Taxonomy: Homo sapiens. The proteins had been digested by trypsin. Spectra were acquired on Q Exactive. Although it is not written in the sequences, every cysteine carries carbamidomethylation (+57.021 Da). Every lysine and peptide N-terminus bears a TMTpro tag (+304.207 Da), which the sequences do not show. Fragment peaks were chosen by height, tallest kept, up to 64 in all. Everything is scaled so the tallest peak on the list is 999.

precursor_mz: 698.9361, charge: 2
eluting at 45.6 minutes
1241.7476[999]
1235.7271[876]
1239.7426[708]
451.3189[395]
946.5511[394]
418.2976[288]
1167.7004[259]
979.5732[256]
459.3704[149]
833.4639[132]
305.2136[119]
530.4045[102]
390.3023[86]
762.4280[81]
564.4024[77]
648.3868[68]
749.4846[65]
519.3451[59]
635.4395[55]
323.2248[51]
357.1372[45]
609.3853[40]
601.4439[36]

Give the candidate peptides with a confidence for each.
* LTENAIK (0.99)

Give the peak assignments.
305.2136 tag ion, 390.3023 a1, 418.2976 b1, 451.3189 y1, 519.3451 b2, 564.4024 y2, 635.4395 y3, 648.3868 b3, 749.4846 y4, 762.4280 b4, 833.4639 b5, 946.5511 b6, 979.5732 y6